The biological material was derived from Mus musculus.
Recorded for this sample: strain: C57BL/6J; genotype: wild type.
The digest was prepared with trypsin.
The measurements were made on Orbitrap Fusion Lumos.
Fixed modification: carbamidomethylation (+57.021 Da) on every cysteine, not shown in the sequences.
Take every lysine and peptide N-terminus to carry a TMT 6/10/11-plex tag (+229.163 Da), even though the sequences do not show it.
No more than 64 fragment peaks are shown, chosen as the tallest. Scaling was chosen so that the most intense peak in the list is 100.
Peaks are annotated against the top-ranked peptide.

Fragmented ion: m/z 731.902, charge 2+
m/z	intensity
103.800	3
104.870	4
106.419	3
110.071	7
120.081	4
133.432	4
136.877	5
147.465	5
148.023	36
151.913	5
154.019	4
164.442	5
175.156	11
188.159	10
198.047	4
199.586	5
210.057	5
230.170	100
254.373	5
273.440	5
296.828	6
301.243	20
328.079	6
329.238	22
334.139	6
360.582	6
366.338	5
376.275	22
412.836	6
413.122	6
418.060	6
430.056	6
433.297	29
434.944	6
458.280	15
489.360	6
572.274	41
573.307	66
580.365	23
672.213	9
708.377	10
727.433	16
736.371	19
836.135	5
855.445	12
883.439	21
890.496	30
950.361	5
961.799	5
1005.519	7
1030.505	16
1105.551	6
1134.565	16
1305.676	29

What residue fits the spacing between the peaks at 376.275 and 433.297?
The spacing comes out at 57.022. That corresponds to glycine (G), residue mass 57.021.

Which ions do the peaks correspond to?
y1 +K at 376.275, y2 +G at 433.297, y3 +F at 580.365, y4 +F at 727.433, y5 +Y at 890.496, y6 +D at 1005.519, y7 +E at 1134.565, b1 +V at 329.238, b2 +E at 458.280, b3 +D at 573.307, b4 +Y at 736.371, b5 +F at 883.439, b6 +F at 1030.505, a1 at 301.243, a4 at 708.377, a5 at 855.445, imm F at 120.081, tag ion at 230.170

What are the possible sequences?
  VEDYFFGK (99%)